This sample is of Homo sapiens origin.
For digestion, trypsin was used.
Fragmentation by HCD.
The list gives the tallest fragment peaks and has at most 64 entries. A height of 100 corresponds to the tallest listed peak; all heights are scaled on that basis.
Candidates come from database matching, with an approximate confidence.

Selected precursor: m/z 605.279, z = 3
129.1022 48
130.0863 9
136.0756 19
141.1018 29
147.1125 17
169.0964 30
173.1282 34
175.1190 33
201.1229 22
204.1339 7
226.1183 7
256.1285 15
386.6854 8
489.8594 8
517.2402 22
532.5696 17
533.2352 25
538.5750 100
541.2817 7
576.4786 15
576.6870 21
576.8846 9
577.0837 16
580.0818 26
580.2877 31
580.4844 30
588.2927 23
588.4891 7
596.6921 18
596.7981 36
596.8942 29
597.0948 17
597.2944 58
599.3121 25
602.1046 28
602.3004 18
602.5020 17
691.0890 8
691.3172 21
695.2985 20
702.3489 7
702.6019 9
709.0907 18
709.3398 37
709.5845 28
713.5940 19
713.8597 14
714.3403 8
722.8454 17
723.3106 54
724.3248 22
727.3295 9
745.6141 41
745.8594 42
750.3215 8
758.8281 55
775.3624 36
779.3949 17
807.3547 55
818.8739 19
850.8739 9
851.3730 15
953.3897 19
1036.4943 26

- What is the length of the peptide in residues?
  Number of residues: 16.

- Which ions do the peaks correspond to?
  147.1125 y1, 204.1339 y2, 695.2985 y6, 953.3897 y8, 723.3106 y12++, 758.8281 y13++, 807.3547 y14++, 538.5750 y14+++, 850.8739 y15++, 201.1229 b2, 129.1022 y1-H2O, 130.0863 y1-NH3, 691.3172 y12-CH4SO++, 750.3215 y13-NH3++, 775.3624 y14-CH4SO++, 818.8739 y15-CH4SO++, 173.1282 a2, 256.1285 internal-SPA, 533.2352 internal-PASYN, 136.0756 Imm-Y, 851.3730 y15++ M+1

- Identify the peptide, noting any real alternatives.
  ISPASYNKEESEQM[Oxidation]GK (firm, 99%)